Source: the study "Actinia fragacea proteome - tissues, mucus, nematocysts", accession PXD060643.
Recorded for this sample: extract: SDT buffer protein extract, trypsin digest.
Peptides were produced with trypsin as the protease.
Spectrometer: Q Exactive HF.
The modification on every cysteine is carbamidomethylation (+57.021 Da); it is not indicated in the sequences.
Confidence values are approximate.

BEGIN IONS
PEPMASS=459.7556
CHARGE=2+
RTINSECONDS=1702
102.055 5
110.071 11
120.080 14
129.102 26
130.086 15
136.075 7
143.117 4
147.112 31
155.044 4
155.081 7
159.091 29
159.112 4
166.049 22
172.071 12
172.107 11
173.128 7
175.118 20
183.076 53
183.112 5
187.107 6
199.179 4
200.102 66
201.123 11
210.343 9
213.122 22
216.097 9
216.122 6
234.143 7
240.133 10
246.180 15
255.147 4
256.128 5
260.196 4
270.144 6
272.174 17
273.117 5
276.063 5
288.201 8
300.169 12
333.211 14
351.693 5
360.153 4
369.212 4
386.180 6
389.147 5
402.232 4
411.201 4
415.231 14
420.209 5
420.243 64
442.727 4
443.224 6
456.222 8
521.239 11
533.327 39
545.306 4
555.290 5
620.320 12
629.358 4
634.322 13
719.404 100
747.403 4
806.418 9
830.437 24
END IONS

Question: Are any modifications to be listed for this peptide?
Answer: No, none.

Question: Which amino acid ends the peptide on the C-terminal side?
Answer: Lysine [K].

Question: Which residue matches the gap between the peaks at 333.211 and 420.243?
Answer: A gap of 87.032 fits serine (S), residue mass 87.032.

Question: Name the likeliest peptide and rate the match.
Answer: AQWISSVK [high, 99%]

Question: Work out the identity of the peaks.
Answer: y1-H2O+ (129.102), y1-NH3+ (130.086), y1+ (147.112), imm W (159.091), int(SV-CO) (159.112), a2+ (172.107), int(IS-CO) (173.128), b2-NH3+ (183.076), int(IS-H2O) (183.112), int(SV) (187.107), b2+ (200.102), int(IS) (201.123), y2+ (246.180), int(WI-CO) (272.174), int(WI) (300.169), y3+ (333.211), y6-NH3++ (351.693), b3+ (386.180), y4-H2O+ (402.232), y7-H2O++ (415.231), y4+ (420.243), y5+ (533.327), y6+ (719.404), y7-NH3+ (830.437)

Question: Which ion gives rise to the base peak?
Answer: The peak at m/z 719.404 is the ion y6+, which here means the last 6 residues (WISSVK), charge 1+.